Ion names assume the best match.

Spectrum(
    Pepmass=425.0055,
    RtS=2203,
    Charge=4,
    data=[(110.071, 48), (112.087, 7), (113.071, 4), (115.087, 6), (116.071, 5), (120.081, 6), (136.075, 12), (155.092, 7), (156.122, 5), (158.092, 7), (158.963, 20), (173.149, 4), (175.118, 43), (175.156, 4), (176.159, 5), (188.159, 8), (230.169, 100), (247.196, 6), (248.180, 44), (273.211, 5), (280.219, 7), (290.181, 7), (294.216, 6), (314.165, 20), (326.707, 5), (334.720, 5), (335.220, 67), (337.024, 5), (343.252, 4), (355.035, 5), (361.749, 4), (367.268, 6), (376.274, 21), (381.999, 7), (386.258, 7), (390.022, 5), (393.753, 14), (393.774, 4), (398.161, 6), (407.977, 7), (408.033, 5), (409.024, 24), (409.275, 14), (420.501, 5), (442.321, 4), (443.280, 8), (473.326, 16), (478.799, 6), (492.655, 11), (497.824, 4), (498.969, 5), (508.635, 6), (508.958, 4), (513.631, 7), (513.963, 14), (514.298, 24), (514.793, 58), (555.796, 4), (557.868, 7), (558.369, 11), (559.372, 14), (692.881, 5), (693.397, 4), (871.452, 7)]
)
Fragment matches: immonium H at 110.071, immonium R-NH3 at 112.087, immonium Y at 136.075, y1-NH3 at 158.092, y1 at 175.118, cleaved tag at 230.169, b1(2+) at 294.216, y3-NH3(2+) at 326.707, y3(2+) at 335.220, parent-H2O(4+) at 420.501, b4(2+) at 514.793, y6(2+) at 555.796
Proposed peptide: (+229.16)-K(+229.16)YYDHK(+229.16)R 0.70
Measured neutral mass: 1695.993 Da

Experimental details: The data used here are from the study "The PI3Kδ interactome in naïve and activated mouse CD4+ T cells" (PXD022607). Organism: Mus musculus. Sample conditions: material: CD4+ T cell blasts; extract: streptavidin affinity purification; mixed: p110δ-AviTag vs control pull-down, unstimulated vs TCR-stimulated. The proteins were cleaved with trypsin. Note that the data were acquired on Q Exactive Plus with HCD fragmentation.